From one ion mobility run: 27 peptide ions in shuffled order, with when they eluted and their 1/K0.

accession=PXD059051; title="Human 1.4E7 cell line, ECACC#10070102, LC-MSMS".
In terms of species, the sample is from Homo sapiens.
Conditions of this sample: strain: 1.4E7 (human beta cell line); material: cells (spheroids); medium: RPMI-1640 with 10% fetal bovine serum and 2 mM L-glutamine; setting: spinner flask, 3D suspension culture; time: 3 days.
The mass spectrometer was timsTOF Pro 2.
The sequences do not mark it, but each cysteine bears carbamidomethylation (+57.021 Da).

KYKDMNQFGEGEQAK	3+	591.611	9.6	0.809
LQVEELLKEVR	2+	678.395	34.9	1.005
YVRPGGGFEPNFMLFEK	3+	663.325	36.6	0.896
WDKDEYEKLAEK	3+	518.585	18.2	0.792
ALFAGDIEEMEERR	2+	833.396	30.9	1.108
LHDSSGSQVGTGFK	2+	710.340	9.7	0.942
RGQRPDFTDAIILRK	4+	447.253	22.8	0.769
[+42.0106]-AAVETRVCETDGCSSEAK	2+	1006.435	16.6	1.137
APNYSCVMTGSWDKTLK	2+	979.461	29.6	1.145
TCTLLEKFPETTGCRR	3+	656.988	22.4	0.900
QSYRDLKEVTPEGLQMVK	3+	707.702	25.7	0.925
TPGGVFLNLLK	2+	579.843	40.5	0.886
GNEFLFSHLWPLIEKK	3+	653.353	41.4	0.881
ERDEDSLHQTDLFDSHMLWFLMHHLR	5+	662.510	41.9	0.896
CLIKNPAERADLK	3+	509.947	13.8	0.810
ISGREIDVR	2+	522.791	10.7	0.853
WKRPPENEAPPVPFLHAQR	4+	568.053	24.7	0.899
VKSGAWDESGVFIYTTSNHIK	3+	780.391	30.4	1.037
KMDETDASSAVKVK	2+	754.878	9.1	0.991
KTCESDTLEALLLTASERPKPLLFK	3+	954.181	40.5	1.186
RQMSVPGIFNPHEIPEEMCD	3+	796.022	33.9	0.918
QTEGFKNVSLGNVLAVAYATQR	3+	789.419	39.1	1.062
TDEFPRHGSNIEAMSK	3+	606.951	13.5	0.826
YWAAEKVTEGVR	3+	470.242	19.4	0.766
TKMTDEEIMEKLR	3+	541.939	22.8	0.831
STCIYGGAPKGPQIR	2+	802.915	16.3	1.066
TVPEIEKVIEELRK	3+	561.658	38.2	0.804